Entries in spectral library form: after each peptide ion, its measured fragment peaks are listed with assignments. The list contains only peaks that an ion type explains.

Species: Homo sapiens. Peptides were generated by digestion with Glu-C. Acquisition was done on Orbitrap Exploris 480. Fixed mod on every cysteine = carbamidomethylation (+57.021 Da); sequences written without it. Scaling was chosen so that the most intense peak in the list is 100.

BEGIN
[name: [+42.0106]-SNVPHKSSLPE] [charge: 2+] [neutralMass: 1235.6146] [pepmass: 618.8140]
idx         Product m/z Relative    assignment
-----------------------------------------------
1           110.072     6           immonium H
2           130.050     5           b1
3           148.061     6           y1
4           226.082     46          b2-18
5           244.093     21          b2
6           245.113     100         y2
7           280.165     4           internal SLP-18
8           298.177     5           internal SLP
9           315.166     13          a3
10          343.161     8           b3
11          363.214     9           internal PHK
12          399.213     28          y7^2
13          440.214     2           b4
14          447.738     6           y8^2
15          450.246     2           internal PHKS
16          537.277     5           internal PHKSS
17          577.275     6           b5
18          650.362     37          internal PHKSSL
19          660.355     6           y6
20          705.367     4           b6
21          792.401     5           b7
22          861.420     6           b8-18
23          879.432     5           b8
24          894.470     20          y8
25          964.523     5           a9
26          974.507     11          b9-18
27          992.516     8           b9
END
Match probability: 0.99

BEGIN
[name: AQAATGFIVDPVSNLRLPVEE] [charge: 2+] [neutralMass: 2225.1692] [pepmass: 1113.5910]
idx         Product m/z Relative    assignment
-----------------------------------------------
1           120.081     5           immonium F
2           155.082     2           internal AT-18
3           169.133     3           internal PV-28
4           173.092     3           internal AT
5           183.077     6           b2-17
6           197.128     3           internal PV
7           200.103     27          b2
8           212.103     4           internal ATG-18
9           226.118     3           internal AAT-18
10          230.114     2           internal ATG
11          244.129     4           internal AAT
12          254.113     3           b3-17
13          259.092     5           y2-18
14          271.140     28          b3
15          277.103     2           y2
16          283.140     3           internal VSN-18
17          301.150     3           internal VSN
18          306.144     8           internal TGF
19          314.182     3           a4
20          318.181     2           internal GFI
21          325.150     4           b4-17
22          326.171     2           internal PVE
23          342.178     7           b4
24          372.189     4           internal QAAT
25          377.182     4           internal ATGF
26          398.203     3           internal PVSN
27          419.228     3           internal TGFI
28          425.215     3           b5-18
29          443.224     4           b5
30          472.254     2           a6
31          473.224     8           y4
32          482.235     3           b6-18
33          500.247     5           b6
34          586.308     3           y5
35          619.320     3           a7
36          629.305     9           b7-18
37          647.315     9           b7
38          667.388     3           internal PVSNLR
39          760.397     4           b8
40          855.497     3           y7
41          859.466     2           b9
42          969.539     4           y8
43          974.494     2           b10
44          1056.569    14          y9
45          1155.637    2           y10
46          1234.678    2           y11-18
47          1235.671    3           y11-17
48          1252.690    100         y11
49          1349.713    2           y12-18
50          1350.699    3           y12-17
51          1367.717    35          y12
52          1466.786    33          y13
53          1579.871    17          y14
54          1725.963    2           a17
55          1726.947    8           y15
56          1753.968    2           b17
57          1783.960    11          y16
58          1885.007    6           y17
59          1956.052    2           y18
END
Match probability: 0.99